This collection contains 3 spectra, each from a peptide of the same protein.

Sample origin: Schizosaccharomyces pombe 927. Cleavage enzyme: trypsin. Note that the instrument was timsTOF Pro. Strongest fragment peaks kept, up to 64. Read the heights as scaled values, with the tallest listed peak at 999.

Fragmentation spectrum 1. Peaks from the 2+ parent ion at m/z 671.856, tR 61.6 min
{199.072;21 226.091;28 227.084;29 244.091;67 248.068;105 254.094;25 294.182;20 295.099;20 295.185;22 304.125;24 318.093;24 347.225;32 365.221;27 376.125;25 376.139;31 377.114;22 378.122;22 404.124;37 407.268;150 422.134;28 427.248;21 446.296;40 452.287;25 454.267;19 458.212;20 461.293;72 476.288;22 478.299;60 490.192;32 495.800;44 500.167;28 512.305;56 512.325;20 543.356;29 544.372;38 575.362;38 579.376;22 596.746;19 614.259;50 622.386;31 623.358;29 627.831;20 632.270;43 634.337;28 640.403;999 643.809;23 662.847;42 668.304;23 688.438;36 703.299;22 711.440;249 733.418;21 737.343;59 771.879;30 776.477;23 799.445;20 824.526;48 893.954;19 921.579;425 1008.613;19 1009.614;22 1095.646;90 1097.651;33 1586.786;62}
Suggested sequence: SC[+57.0215]SSPLAPPVLSK
How sure: confident, 99%
Peak identities: y6 = 640.403, y9 = 921.579, y7 = 711.440, internal PPVL = 407.268, b2 = 248.068, y11 = 1095.646, y9^2 = 461.293, b6-H2O = 614.259, y8 = 824.526, y10-H2O^2 = 495.800, b6 = 632.270, parent-H2O^2 = 662.847, y4 = 446.296, b4-H2O = 404.124, y3 = 347.225, y6-H2O = 622.386, y5 = 543.356, b4 = 422.134, internal APPV = 365.221, y9-H2O^2 = 452.287, internal PLAPP = 476.288, b7 = 703.299, y10 iso1 = 1009.614, internal PPV = 294.182, y10 = 1008.613

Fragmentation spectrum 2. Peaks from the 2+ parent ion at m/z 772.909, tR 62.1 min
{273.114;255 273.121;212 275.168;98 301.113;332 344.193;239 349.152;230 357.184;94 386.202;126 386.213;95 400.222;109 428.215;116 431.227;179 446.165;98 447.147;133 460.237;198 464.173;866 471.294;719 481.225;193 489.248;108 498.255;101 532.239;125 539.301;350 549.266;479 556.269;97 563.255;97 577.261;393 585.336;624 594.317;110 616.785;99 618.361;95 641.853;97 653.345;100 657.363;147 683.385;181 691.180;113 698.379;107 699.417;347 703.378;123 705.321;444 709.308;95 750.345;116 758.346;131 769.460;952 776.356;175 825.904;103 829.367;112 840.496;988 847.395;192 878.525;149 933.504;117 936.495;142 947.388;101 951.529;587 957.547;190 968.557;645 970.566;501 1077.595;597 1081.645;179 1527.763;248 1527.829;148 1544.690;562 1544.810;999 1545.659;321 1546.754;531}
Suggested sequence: YGQDIQAAINPVAGK
How sure: confident, 99%
Peak identities: parent = 1544.810, y9 = 840.496, y8 = 769.460, b4 = 464.173, y5 = 471.294, y10 = 968.557, y6 = 585.336, y10-NH3 = 951.529, a5 = 549.266, b6 = 705.321, b5 = 577.261, internal GQD = 301.113, b3 = 349.152, b8 = 847.395, y11 = 1081.645, b7 = 776.356, b4-NH3 = 447.147, b7-H2O = 758.346, internal DIQA = 428.215, y3 = 275.168, b4-H2O = 446.165

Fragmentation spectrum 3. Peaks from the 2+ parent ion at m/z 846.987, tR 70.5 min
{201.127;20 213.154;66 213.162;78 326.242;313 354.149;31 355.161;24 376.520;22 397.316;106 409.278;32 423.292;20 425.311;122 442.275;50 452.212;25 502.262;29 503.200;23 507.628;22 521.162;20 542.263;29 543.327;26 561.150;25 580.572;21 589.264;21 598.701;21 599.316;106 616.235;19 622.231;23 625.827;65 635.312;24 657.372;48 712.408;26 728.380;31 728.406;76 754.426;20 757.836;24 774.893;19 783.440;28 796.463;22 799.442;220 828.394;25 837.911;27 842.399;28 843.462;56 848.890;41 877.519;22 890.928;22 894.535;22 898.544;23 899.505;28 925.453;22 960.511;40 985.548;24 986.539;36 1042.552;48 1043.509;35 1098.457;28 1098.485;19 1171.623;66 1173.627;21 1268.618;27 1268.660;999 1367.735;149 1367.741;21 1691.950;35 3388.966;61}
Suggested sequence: LVIVPEGSVAANTPAVR
How sure: confident, 99%
Peak identities: y13 = 1268.660, b3 = 326.242, y8 = 799.442, y14 = 1367.735, b4 = 425.311, a4 = 397.316, b2 = 213.162, y7 = 728.406, y12 = 1171.623, y13-H2O^2 = 625.827, y4 = 442.275, y11 = 1042.552, y6 = 657.372, y5 = 543.327, y10 = 985.548, b9 = 894.535

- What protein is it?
  Oxalate--CoA ligase (pcs60, O74976).

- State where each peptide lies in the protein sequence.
  LVIVPEGSVAANTPAVR (102-118), SCSSPLAPPVLSK (281-293), YGQDIQAAINPVAGK (443-457).

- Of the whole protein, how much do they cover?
  covered=45; length=512 residues; coverage=9%